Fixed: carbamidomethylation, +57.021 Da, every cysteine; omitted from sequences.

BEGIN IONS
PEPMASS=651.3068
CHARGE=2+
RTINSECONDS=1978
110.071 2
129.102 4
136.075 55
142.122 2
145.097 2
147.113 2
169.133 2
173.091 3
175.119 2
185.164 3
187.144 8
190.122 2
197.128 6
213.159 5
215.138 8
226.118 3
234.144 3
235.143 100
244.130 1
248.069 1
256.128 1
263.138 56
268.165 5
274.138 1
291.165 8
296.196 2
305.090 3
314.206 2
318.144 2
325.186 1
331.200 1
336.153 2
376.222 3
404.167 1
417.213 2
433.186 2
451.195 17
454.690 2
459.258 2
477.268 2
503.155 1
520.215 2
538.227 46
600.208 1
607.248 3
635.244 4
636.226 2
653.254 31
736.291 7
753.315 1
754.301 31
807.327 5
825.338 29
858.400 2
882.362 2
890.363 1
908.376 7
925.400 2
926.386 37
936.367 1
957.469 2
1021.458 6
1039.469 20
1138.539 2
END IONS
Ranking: {"YVITATN[Deamidated]SCGSK": "99%"}
Modifications: deamidation on N7
Elemental formula: C54H88N14O21S
Calculated mass: 1300.5969 Da
Explained intensity: 92%
Protein: Titin (TTN, Q8WZ42)
Species: Homo sapiens
Order taken from the database: none
Ions assigned: {"a2": 235.143, "b2": 263.138, "immonium Y": 136.075, "y5": 538.227, "y9": 926.386, "y6": 653.254, "y7": 754.301, "y8": 825.338, "y10": 1039.469, "y4": 451.195, "IT internal": 215.138, "y3": 291.165, "IT-28 internal": 187.144, "y9-18": 908.376, "y7-18": 736.291, "IT-18 internal": 197.128, "y10-18": 1021.458, "y8-18": 807.327, "VI internal": 213.159, "y1-18": 129.102, "y6-18": 635.244, "b3": 376.222, "TA internal": 173.091, "y2": 234.144, "SCG internal": 305.090, "VI-28 internal": 185.164, "y5-18": 520.215, "y1": 147.113, "y6-17": 636.226, "TA-28 internal": 145.097, "VIT-18 internal": 296.196, "b4-18": 459.258, "y9-18(2+)": 454.690, "VIT internal": 314.206, "b4": 477.268, "y11": 1138.539, "y4-18": 433.186, "y3-17": 274.138, "SC internal": 248.069, "y8-18(2+)": 404.167}

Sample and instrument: Taxonomy: Homo sapiens. Sample details: clinical group: histologically normal; time: adult; material: heart; extract: SDS-PAGE gel protein fractionation; method: gel fractionation, LTQ Orbitrap Elite; fraction: 03. Peptides were produced with trypsin as the protease. The technique used to fragment the peptides was HCD.